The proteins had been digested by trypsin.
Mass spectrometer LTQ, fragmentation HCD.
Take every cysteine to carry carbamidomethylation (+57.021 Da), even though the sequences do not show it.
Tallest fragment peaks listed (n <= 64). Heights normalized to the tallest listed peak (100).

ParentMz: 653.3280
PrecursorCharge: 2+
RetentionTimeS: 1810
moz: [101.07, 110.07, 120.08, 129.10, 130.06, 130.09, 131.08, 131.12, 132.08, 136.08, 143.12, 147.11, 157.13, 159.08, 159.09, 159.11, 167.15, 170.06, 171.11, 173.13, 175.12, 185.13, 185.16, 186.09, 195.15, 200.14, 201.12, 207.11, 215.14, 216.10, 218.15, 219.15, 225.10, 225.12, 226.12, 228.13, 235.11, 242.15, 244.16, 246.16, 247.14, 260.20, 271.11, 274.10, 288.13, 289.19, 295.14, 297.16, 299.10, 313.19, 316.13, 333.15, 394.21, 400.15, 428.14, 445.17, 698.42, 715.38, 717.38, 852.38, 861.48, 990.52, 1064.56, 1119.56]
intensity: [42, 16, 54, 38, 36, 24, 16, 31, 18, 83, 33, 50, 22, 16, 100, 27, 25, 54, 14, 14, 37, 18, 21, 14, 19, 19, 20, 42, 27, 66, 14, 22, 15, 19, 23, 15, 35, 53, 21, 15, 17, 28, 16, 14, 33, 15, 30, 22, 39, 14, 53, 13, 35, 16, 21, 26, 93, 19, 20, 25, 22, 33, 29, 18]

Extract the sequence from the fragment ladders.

The neutral mass is 1304.641 Da for the 2+ precursor at m/z 653.3280.

y series, read from the C-terminus, beginning at water plus a proton (19.018):
y1 147.11: +128.09 = K
y2 218.15: +71.04 = A
y3 289.19: +71.04 = A
y? 698.42: +409.23 = an unread stretch
y? 861.48: +163.06 = Y
y? 990.52: +129.04 = E
y? 1119.56: +129.04 = E
Final y -> MH+: 186.09 = W

Stepping through the b ions from the N-terminus, beginning from a proton (1.007):
b2 316.13: +315.12 = a gap that could be E + W
b3 445.17: +129.04 = E

Together the steps give WEEY[409.23]AAK, with each open stretch written as its mass.

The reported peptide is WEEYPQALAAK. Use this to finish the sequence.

PQAL weighs 409.233, for the gap of 409.23.
The whole peptide comes to 1304.640 Da, against 1304.641 measured.

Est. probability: 0.99
Identified fragments: 101.07 is immonium Q; 129.10 is y1-18; 130.09 is y1-17; 136.08 is immonium Y; 147.11 is y1; 159.09 is immonium W; 200.14 is y2-18; 201.12 is y2-17; 218.15 is y2; 288.13 is a2; 289.19 is y3; 297.16 is PQA internal; 313.19 is QAL internal; 316.13 is b2; 445.17 is b3; 698.42 is y7; 861.48 is y8; 990.52 is y9; 1119.56 is y10